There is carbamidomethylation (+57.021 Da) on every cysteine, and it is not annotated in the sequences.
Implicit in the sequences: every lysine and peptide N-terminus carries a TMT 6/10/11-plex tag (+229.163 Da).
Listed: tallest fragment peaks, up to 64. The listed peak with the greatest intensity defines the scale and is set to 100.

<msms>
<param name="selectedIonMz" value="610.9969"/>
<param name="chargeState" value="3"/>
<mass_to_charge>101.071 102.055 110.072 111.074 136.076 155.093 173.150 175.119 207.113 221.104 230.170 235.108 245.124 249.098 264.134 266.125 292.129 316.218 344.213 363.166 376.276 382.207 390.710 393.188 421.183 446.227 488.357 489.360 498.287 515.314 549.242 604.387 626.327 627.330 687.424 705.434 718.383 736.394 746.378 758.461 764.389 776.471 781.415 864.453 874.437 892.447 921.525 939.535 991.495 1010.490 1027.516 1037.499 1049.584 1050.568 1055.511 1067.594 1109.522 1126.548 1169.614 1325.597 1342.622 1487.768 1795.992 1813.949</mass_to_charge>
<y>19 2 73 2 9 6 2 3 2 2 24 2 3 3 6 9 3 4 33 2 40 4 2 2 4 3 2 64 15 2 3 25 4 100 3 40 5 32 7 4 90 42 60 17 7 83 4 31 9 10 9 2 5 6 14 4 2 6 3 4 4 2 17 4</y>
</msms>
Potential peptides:
1. NPGEHQYATDIK (prob. 0.99)
Calculated mass: 1829.9678 Da
Precursor mass error: +0.6 ppm
Explained intensity: 85%
Bonds covered: 10 of 11
Neutral mass: 1829.969 Da
Stretches of unproven order: P2-G3
Fragment assignments:
- Imm-Q, 101.071
- Imm-E, 102.055
- Imm-H, 110.072
- Imm-H 13C, 111.074
- Imm-Y, 136.076
- YA-CO internal, 207.113
- tag ion, 230.170
- YA internal, 235.108
- QY-CO internal, 264.134
- HQ internal, 266.125
- QY internal, 292.129
- a(1), 316.218
- b(1), 344.213
- QYA internal, 363.166
- y(1), 376.276
- PGEH internal, 421.183
- y(2), 489.360
- b(3), 498.287
- PGEHQ internal, 549.242
- y(3), 604.387
- b(4), 627.330
- y(4)-H2O, 687.424
- y(4), 705.434
- a(5), 736.394
- b(5)-H2O, 746.378
- y(5)-H2O, 758.461
- b(5), 764.389
- y(5), 776.471
- a(6), 864.453
- b(6)-H2O, 874.437
- b(6), 892.447
- y(6)-H2O, 921.525
- y(6), 939.535
- a(7), 1027.516
- b(7)-H2O, 1037.499
- y(7)-H2O, 1049.584
- y(7)-NH3, 1050.568
- b(7), 1055.511
- y(7), 1067.594
- b(8)-NH3, 1109.522
- b(8), 1126.548
- b(10)-NH3, 1325.597
- b(10), 1342.622
- y(11), 1487.768

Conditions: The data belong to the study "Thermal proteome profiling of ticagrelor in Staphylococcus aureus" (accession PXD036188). The analysed material came from Staphylococcus aureus. Conditions of this sample: tmt mix: ticagrelor doses and temperatures (2D thermal proteome profiling). Digest: trypsin. The spectra were recorded on Q Exactive.